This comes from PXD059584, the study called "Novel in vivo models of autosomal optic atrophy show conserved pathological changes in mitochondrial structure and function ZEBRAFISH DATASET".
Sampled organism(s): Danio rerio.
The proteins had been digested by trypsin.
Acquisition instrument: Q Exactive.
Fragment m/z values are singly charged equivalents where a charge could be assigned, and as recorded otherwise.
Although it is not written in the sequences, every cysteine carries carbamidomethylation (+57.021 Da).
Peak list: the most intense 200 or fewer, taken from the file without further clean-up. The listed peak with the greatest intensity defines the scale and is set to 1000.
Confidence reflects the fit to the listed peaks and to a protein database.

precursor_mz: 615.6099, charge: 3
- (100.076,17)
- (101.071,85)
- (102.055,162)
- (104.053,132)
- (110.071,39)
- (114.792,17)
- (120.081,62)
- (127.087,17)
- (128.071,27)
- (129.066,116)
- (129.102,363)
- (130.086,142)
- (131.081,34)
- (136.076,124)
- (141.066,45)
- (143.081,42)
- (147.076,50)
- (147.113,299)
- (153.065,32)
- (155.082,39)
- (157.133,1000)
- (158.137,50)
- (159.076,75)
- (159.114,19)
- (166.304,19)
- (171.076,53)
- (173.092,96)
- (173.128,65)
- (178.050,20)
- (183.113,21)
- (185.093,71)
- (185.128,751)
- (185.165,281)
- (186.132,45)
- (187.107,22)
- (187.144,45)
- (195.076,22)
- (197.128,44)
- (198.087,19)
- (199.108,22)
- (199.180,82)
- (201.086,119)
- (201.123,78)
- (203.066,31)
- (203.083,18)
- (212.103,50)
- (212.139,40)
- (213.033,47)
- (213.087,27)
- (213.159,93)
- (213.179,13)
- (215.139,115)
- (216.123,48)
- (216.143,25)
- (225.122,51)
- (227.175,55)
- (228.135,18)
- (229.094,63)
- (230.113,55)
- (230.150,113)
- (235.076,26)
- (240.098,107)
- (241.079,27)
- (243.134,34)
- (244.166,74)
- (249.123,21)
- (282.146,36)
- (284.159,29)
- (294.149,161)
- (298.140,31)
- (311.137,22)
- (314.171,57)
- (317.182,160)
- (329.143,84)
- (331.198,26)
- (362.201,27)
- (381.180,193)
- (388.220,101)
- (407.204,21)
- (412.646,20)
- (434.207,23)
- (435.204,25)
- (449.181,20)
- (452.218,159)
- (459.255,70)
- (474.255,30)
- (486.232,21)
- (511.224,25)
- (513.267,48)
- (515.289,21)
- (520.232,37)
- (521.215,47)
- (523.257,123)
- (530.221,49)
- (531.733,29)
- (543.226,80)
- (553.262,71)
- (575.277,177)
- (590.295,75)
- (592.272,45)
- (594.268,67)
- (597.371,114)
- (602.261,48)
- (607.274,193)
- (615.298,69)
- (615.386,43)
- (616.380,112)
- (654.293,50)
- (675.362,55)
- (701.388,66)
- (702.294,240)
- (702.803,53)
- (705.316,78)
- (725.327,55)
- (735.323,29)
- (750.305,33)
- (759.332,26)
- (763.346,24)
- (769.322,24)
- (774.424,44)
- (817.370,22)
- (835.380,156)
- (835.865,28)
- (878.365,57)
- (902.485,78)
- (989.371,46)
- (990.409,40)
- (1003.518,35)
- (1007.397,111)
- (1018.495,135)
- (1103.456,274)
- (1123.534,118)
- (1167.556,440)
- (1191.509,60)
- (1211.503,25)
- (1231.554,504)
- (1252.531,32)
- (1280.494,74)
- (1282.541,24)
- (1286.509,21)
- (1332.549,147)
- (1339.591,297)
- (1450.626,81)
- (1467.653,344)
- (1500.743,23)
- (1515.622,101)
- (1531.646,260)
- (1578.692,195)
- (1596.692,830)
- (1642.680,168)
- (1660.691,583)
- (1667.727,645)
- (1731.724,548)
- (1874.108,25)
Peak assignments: a2 157.133; y14-CH4SO 1596.692; b2 185.128; y15-CH4SO 1667.727; y14 1660.691; y15 1731.724; y1-H2O 129.102; y13-CH4SO 1467.653; y1 147.113; y12-CH4SO 1339.591; y13 1531.646; y12(2+) 702.294; y3 381.180; y14-H2O 1642.680; immonium E 102.055; y2 294.149; y3-CH4SO 317.182; y4 452.218; y11 1332.549; y1-NH3 130.086; immonium M 104.053; immonium Y 136.076; y5 523.257; y2-CH4SO 230.150; y4-CH4SO 388.220; immonium Q 101.071; int. AEQ 329.143; y6-CH4SO 590.295; y5-CH4SO 459.255; b10 1191.509; b3 314.171; int. AAS 230.113; y6 654.293; a2+i 158.137; int. AAS-H2O 212.103; b5 513.267; y10(2+) 602.261; b2+i 186.132; y13(3+) 511.224; y7 769.322; y4-H2O 434.207; int. AEQ-H2O 311.137
Proposed peptides:
1. LAEQAERYDDMAASM(+15.99)K, probability 0.95
Molecular formula: C75H121N21O29S2 | Theoretical neutral mass: 1843.8080 Da | Error: -0.1 ppm | Backbone bonds with an ion: 13 of 15 | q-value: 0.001 | Taxon: Danio rerio | Precursor neutral mass: 1843.808 Da | Order not fixed by the main ion series: R7-D9